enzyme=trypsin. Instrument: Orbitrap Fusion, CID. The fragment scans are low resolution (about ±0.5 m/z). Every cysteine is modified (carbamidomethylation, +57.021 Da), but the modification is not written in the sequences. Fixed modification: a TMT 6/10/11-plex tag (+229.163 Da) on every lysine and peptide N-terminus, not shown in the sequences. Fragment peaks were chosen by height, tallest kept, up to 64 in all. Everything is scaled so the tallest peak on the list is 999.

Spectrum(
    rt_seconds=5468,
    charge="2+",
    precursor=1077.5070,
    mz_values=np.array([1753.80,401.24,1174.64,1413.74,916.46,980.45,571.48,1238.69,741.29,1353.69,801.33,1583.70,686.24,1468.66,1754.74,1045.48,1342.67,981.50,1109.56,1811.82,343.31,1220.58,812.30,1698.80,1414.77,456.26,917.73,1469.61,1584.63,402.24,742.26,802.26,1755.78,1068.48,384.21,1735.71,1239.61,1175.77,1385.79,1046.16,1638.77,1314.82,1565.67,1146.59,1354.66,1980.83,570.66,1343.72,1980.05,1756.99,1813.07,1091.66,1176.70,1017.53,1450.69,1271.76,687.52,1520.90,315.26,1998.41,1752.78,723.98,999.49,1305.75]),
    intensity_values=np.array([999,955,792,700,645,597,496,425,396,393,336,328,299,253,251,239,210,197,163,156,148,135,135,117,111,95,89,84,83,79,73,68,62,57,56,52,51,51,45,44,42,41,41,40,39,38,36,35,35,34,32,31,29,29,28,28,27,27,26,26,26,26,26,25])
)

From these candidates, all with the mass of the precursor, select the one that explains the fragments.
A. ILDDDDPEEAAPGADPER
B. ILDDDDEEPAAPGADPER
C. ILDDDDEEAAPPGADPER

ILDDDDEEPAAPGADPER, candidate B.

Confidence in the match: very high
Peak identities: 401.24 is y3; 741.29 is y7; 812.30 is y8; 980.45 is y10; 1109.56 is y11; 1238.69 is y12; 1353.69 is y13; 1468.66 is y14; 1583.70 is y15; 1698.80 is y16; 1811.82 is y17; 343.31 is b1; 456.26 is b2; 571.48 is b3; 686.24 is b4; 801.33 is b5; 916.46 is b6; 1045.48 is b7; 1174.64 is b8; 1271.76 is b9; 1342.67 is b10; 1413.74 is b11; 1638.77 is b14; 1753.80 is b15; 1980.05 is b17; 384.21 is y3-NH3; 1091.66 is y11-H2O; 1220.58 is y12-H2O; 1450.69 is y14-H2O; 1565.67 is y15-H2O; 1735.71 is b15-H2O; 315.26 is a1; 1017.53 is a7; 1146.59 is a8; 1385.79 is a11; 1068.48 is precursor-H2O(2+); 402.24 is y3 13C; 742.26 is y7 13C; 802.26 is b5 13C; 981.50 is y10 13C; 1175.77 is b8 13C; 1239.61 is y12 13C; 1343.72 is b10 13C; 1354.66 is y13 13C; 1414.77 is b11 13C; 1469.61 is y14 13C; 1584.63 is y15 13C; 1754.74 is b15 13C